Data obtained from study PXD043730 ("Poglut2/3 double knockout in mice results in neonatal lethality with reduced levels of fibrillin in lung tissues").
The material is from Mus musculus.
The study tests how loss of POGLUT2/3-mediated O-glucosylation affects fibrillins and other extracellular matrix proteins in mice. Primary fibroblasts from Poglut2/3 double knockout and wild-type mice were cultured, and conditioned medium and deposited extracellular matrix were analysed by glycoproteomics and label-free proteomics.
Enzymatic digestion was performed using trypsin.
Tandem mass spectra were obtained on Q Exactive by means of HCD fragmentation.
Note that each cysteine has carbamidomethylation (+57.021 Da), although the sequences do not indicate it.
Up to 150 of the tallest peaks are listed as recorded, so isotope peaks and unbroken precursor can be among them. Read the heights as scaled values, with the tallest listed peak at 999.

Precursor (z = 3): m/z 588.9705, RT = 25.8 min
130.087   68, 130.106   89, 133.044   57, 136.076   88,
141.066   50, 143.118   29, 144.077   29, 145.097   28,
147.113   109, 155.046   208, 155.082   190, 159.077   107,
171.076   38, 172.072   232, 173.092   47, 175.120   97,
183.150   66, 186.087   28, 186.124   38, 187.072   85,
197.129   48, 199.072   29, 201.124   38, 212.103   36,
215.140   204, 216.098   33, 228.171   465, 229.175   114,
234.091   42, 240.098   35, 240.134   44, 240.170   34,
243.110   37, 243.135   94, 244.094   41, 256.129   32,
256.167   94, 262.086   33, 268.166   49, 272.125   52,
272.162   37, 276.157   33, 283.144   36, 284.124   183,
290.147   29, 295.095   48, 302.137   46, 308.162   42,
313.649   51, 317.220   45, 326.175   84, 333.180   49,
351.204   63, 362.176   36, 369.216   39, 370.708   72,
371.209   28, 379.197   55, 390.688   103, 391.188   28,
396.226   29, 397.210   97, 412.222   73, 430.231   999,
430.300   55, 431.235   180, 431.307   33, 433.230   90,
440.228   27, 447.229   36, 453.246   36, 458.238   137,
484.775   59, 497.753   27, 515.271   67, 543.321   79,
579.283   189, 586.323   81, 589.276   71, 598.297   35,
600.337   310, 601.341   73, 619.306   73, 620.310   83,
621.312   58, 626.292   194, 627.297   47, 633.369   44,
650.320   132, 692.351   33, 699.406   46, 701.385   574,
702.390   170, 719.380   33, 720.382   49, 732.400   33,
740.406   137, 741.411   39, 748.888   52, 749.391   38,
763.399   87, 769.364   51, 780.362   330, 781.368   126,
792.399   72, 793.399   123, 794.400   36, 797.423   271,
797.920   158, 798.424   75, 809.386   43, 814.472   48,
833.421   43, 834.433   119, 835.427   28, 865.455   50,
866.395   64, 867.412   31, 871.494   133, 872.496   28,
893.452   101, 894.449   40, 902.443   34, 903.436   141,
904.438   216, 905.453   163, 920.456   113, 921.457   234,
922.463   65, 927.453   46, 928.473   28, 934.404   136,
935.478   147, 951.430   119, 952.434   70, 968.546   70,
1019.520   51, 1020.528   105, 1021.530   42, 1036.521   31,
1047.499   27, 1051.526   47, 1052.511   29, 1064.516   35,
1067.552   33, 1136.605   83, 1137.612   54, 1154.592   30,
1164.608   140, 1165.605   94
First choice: GNPGERGEPGITGLPGEK [99%]
Modifications: none | Share of listed intensity explained: 40% | Bonds covered: 13 of 17 | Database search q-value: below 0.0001 | Protein: Collagen alpha-2(V) chain (Col5a2, Q3U962) | Position in protein: 712-729 | Species: Mus musculus | Precursor neutral mass: 1763.890 Da | Residues the ladder does not order: G1-N2, E5-E8
Fragment matches: 130.087 (y1-17), 144.077 (a2), 147.113 (y1), 155.046 (b2-17), 172.072 (b2), 268.166 (internal-PGI), 272.162 (y5^2), 276.157 (y2), 284.124 (internal-PGE), 333.180 (y3), 369.216 (internal-PGIT), 397.210 (internal-EPGI), 412.222 (y4-18), 430.231 (y4), 431.235 (y4 13C), 440.228 (internal-PGER), 484.775 (y10^2), 543.321 (y5), 600.337 (y6), 601.341 (y6 13C), 626.292 (internal-PGERGE), 627.297 (internal-PGERGE 13C), 701.385 (y7), 702.390 (y7 13C), 720.382 (y14^2), 748.888 (y15^2), 749.391 (y15^2 13C), 797.423 (y16^2), 797.920 (y16^2 13C), 798.424 (y16^2 13C2), 814.472 (y8), 871.494 (y9), 872.496 (y9 13C), 934.404 (b10-17), 951.430 (b10), 952.434 (b10 13C), 968.546 (y10), 1036.521 (a11), 1047.499 (b11-17), 1064.516 (b11), 1136.605 (y12-18), 1137.612 (y12-18 13C)